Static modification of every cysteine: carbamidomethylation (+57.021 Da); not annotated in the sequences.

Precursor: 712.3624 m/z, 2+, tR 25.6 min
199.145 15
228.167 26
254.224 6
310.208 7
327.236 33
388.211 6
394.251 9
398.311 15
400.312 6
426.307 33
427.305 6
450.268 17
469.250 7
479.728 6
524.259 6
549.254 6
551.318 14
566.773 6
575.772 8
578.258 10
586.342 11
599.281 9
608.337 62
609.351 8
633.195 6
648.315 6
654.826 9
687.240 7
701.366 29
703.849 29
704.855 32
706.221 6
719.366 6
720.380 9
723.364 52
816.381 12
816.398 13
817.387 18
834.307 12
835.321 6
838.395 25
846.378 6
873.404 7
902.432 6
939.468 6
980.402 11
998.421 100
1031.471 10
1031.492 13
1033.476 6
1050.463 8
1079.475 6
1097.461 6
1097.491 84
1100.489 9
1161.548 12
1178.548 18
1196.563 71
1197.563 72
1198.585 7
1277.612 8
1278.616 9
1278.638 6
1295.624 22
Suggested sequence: KVVVCDN[+0.9840]GTGFVK
Probability: 0.99
Alternatives: none close
Modifications: deamidation on N7; Chemical formula: C62H102N16O20S; Calculated mass: 1422.7177 Da; Mass error: -5.2 ppm; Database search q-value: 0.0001; Protein: Actin-related protein 2 (ACTR2, P61160); Residues: 7-19; Organism: Homo sapiens; Precursor neutral mass: 1422.710 Da
Identified fragments: 199.145 int. VV, 228.167 b2, 310.208 b3-NH3, 327.236 b3, 398.311 a4, 426.307 b4, 450.268 y4, 549.254 y10^2, 551.318 y5, 586.342 b5, 608.337 y6, 648.315 y12^2, 701.366 b6, 703.849 precursor-NH3^2, 723.364 y7, 816.398 b7, 838.395 y8, 873.404 b8, 980.402 y9-H2O, 998.421 y9, 1031.492 b10, 1079.475 y10-H2O, 1097.491 y10, 1178.548 b11, 1196.563 y11, 1197.563 y11 M+1, 1277.612 b12, 1278.616 y12-NH3, 1295.624 y12

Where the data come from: The sample is from Homo sapiens. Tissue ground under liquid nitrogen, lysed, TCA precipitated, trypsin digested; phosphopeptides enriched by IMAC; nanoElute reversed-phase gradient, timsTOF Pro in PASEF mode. Sample conditions: material: esophagogastric junction tissue. Enzyme: trypsin.